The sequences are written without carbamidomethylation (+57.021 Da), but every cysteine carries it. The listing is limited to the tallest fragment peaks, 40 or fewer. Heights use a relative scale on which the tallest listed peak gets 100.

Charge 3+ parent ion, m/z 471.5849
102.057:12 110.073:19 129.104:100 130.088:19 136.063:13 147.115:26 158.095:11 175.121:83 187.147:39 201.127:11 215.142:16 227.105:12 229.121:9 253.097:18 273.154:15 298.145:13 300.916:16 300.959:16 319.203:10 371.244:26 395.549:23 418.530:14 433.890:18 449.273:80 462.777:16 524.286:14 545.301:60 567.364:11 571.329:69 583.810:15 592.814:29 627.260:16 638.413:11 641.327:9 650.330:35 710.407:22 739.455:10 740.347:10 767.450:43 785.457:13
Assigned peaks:
m/z 102.057: imm(E)
m/z 110.073: imm(H)
m/z 129.104: y1-H2O+
m/z 130.088: y1-NH3+
m/z 147.115: y1+
m/z 201.127: a2+
m/z 229.121: b2+
m/z 273.154: y5++
m/z 298.145: int(PEA)
m/z 319.203: y3+
m/z 395.549: y10+++
m/z 433.890: y11+++
m/z 524.286: y9++
m/z 545.301: y5+
m/z 583.810: y10-H2O++
m/z 592.814: y10++
m/z 627.260: b5+
m/z 641.327: y11-H2O++
m/z 650.330: y11++
m/z 740.347: b6+
Suggested sequence: IDHTCLKPEATK
Match probability: 99%
Competing matches: none
Mods: only the fixed ones; Mass error: +14.1 ppm; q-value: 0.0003; From protein: Deoxyribose-phosphate aldolase (deoC, A0AAW9K315); Protein positions: 7-18; Species: Carnobacterium maltaromaticum; Neutral mass: 1411.733 Da

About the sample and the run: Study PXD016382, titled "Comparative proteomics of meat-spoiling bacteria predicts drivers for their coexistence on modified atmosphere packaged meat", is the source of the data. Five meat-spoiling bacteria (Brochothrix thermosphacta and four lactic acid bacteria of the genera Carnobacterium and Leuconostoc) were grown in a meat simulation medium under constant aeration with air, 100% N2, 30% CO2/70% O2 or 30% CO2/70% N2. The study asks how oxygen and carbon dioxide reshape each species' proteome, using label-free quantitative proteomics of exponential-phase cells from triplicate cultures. Recorded for this sample: material: bacterial cells; medium: meat simulation medium; time: exponential growth phase. The proteins were cleaved with trypsin. Mass spectrometer Q Exactive HF-X, fragmentation HCD.